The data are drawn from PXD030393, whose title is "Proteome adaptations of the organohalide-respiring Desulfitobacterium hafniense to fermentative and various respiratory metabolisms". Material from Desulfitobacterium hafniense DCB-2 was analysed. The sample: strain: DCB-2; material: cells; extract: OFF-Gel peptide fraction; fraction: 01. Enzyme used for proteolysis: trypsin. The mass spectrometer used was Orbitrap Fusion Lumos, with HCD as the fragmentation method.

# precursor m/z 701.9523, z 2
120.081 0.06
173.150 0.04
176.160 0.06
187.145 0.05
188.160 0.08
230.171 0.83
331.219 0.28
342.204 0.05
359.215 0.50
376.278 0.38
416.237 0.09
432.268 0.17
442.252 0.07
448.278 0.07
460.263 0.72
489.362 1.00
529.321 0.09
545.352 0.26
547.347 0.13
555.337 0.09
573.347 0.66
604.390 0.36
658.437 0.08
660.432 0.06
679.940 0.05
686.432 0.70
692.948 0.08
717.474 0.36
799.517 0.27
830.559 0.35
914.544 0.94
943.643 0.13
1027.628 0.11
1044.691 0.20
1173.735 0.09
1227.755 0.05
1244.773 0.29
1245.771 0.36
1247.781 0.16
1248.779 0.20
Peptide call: (tmt)-ETILLDLK(tmt)
Posterior probability: 0.99
Close rivals: n/a
Calculated mass: 1401.8849 Da
Mass error: +3.7 ppm
Share of listed intensity explained: 82%
Bond coverage: 7 of 7
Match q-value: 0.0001
Species: Desulfitobacterium hafniense
Fragment matches: [(376.278, "y(1)"), (489.362, "y(2)"), (604.390, "y(3)"), (717.474, "y(4)"), (830.559, "y(5)"), (943.643, "y(6)"), (1044.691, "y(7)"), (359.215, "b(1)"), (460.263, "b(2)"), (573.347, "b(3)"), (686.432, "b(4)"), (799.517, "b(5)"), (914.544, "b(6)"), (1027.628, "b(7)"), (442.252, "b(2)-H2O"), (555.337, "b(3)-H2O"), (331.219, "a(1)"), (432.268, "a(2)"), (545.352, "a(3)"), (658.437, "a(4)"), (692.948, "prec-H2O++"), (342.204, "LLD internal"), (230.171, "tag ion")]